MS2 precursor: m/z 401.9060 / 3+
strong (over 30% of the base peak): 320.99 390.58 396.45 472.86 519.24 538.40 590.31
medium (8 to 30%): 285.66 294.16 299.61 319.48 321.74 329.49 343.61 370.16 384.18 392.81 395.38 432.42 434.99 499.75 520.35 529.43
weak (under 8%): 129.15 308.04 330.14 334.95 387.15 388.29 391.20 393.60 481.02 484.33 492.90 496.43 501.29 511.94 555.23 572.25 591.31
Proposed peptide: KDKEIASLTAK (confidence 0.90)
Mods: none
Chemical formula: C52H94N14O18
Theoretical neutral mass: 1202.6871 Da
Error: +7.6 ppm
Share of listed intensity explained: 36%
Order not shown by the fragments: K3-E4, T9-K11
Identified fragments:
m/z 129.15: y1-H2O
m/z 319.48: y3
m/z 320.99: y9(3+)
m/z 432.42: y4
m/z 481.02: y9(2+)
m/z 484.33: b4-NH3
m/z 501.29: b4
m/z 519.24: y5
m/z 520.35: y5 13C
m/z 529.43: b10(2+) or y10-H2O(2+)
m/z 538.40: y10(2+)
m/z 590.31: y6
m/z 591.31: y6 13C

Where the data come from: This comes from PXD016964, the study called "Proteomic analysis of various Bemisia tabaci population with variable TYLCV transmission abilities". The sample derives from Bemisia tabaci. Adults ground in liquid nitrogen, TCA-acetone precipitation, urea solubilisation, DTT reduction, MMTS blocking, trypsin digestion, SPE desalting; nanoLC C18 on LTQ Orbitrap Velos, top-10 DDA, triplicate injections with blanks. Experimental condition: material: whole adult insects; medium: cotton seedlings. Enzyme used for proteolysis: trypsin. Measured on LTQ Orbitrap Velos. Fragment tolerance: 0.5 m/z.